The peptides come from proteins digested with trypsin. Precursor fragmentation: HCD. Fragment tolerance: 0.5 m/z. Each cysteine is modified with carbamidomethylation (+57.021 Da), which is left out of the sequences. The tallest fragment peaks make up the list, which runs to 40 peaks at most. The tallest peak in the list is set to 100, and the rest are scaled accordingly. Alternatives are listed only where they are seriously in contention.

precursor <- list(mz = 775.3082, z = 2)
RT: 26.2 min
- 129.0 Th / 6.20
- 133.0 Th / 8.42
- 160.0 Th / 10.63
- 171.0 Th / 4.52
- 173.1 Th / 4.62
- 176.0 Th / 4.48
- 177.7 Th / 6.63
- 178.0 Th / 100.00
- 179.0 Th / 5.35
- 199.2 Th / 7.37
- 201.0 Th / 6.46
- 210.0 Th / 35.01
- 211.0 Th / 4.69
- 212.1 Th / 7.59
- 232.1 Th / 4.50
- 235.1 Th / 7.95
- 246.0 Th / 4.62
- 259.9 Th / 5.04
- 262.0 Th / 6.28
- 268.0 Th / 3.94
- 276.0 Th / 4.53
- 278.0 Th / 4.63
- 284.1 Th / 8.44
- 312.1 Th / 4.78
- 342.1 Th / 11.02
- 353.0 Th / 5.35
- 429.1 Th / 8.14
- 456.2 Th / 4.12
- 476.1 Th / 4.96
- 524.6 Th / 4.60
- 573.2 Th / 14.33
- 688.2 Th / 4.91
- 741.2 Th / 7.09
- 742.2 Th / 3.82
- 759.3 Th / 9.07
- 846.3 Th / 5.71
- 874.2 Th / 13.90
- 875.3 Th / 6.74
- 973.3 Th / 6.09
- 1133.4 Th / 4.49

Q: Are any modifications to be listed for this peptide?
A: None.

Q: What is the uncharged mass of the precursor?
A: The expression (m/z − 1.00728) × 2 evaluates to 1548.602 Da.

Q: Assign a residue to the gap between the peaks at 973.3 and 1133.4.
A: Here the gap is 160.1, a match for cysteine (C) with carbamidomethylation with its residue mass of 160.0.

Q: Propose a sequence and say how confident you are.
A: {"LSTDCVDADGSSHAD": "near certain"}

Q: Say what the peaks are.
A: a2+ = 173.1; b2+ = 201.0; b3-H2O+ = 284.1; y3+ = 342.1; y4+ = 429.1; y6+ = 573.2; y7+ = 688.2; y8-H2O+ = 741.2; y8-H2O+ isotope = 742.2; y8+ = 759.3; y9+ = 874.2; y9+ isotope = 875.3; y10+ = 973.3; y11+ = 1133.4

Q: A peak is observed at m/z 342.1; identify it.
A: Identity of m/z 342.1: y3+ - the last 3 residues (HAD), charge 1+.

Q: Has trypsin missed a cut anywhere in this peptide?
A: No missed cleavages.